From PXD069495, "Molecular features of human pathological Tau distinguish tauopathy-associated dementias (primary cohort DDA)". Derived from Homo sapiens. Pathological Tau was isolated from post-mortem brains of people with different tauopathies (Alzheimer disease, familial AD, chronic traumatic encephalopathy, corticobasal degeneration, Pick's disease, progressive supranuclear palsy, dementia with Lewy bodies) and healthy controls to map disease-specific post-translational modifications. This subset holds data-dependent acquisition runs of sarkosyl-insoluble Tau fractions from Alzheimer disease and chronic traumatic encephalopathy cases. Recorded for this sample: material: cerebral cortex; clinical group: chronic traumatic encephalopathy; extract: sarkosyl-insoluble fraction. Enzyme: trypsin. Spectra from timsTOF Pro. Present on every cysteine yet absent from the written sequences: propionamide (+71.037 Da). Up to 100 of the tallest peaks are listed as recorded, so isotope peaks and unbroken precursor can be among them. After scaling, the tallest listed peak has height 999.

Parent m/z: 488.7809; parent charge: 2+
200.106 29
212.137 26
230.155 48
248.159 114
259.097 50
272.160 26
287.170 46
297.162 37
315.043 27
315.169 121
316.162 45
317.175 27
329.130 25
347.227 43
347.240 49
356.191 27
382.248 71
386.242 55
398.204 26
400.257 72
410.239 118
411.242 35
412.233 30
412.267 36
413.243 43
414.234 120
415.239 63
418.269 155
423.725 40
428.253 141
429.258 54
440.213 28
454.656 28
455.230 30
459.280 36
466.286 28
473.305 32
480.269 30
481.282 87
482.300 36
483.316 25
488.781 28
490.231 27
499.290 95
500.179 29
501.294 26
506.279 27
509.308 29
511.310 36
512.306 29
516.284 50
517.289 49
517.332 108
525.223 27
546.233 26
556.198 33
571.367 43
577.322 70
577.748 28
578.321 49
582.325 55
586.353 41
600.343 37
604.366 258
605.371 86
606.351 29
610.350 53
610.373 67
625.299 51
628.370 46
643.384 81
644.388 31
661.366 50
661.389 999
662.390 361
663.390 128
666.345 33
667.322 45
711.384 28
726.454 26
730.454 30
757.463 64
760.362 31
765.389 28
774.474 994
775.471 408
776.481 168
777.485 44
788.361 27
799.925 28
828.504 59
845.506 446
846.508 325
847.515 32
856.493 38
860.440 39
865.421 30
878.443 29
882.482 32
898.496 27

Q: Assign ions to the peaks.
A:
248.159,y2
272.160,internal AVT
316.162,b3
347.227,y3
400.257,y4-H2O
418.269,y4
480.269,parent-NH3^2
488.781,parent^2
517.332,y5
586.353,y6-H2O
604.366,y6
605.371,y6 iso1
643.384,y7-H2O
644.388,y7-H2O iso1
661.389,y7
662.390,y7 iso1
663.390,y7 iso2
711.384,b8-H2O
774.474,y8
775.471,y8 iso1
776.481,y8 iso2
777.485,y8 iso3
845.506,y9
846.508,y9 iso1
847.515,y9 iso2

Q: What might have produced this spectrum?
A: MALGSVAVTK
Confidence: 99%
Other possibilities: n/a

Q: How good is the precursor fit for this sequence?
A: The calculated value is m/z 488.7784, and the resulting error is +5.1 ppm.

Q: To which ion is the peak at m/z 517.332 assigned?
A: It is y5 at m/z 517.332: the last 5 residues (VAVTK), charge 1+.